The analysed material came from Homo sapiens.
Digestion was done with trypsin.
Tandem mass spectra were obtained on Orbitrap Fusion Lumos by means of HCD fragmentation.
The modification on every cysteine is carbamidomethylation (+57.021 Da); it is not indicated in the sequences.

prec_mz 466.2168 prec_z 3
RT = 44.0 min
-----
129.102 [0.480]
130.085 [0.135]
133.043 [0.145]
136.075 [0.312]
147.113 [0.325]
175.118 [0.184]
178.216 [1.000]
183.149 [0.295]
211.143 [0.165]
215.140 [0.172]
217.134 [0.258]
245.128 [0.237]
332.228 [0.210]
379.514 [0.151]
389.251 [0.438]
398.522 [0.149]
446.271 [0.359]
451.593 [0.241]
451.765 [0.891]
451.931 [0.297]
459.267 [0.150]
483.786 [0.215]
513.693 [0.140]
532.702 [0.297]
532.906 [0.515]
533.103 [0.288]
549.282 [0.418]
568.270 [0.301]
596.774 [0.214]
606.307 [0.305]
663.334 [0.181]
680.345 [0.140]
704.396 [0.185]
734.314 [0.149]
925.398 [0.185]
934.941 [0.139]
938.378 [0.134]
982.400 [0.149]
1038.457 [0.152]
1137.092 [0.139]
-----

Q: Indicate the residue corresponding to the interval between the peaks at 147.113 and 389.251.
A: Measured gap 242.138 versus residue mass 242.138: a match to lysine (K) with a diglycine remnant of ubiquitin.

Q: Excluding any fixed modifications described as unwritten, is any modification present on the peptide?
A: Yes (a diglycine remnant of ubiquitin on K10).

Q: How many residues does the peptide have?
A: 11 residues.

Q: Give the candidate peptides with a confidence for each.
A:
  FPLTCDGCGK[+114.0429]K: near certain

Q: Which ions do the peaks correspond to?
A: 129.102 is y1-H2O+; 130.085 is y1-NH3+; 133.043 is immonium C(cam); 147.113 is y1+; 217.134 is a2+; 245.128 is b2+; 389.251 is y2+; 446.271 is y3+; 459.267 is b4+; 606.307 is y4+; 663.334 is y5+; 734.314 is b6+; 938.378 is y7+

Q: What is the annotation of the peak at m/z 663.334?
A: Peak m/z 663.334 -> y5+: the last 5 residues (GCGKK), charge 1+.

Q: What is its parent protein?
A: TNF receptor-associated factor 2 (TRAF2, Q12933), residues 185 to 195.